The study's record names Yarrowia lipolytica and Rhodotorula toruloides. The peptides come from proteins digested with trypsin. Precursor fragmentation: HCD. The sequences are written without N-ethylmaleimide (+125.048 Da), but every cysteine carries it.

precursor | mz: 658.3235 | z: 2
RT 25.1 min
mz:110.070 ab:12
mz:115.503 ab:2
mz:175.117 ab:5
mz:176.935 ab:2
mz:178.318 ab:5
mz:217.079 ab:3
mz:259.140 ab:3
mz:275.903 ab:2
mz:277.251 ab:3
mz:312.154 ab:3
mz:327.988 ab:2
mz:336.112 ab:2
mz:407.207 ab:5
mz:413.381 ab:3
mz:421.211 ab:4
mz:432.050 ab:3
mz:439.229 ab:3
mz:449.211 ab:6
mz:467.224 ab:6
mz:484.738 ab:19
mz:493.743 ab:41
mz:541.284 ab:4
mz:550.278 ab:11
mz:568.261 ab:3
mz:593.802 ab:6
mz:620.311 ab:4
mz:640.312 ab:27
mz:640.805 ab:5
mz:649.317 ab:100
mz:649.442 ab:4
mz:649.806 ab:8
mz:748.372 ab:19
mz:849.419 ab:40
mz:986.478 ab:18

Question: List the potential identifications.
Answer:
* ESIHTQNVMTR (confidence 99%)

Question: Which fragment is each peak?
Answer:
parent-H2O 2+	649.317
y8 2+	493.743
y7	849.419
y6	748.372
y8-H2O 2+	484.738
y8	986.478
imm H	110.070
y9 2+	550.278
parent-NH3 2+	649.806
b4-H2O	449.211
y10 2+	593.802
b4	467.224
y3	407.207
y1	175.117
y5	620.311
y9-H2O 2+	541.284
a4	439.229
b2	217.079
b5	568.261
b3-H2O	312.154
y2-NH3	259.140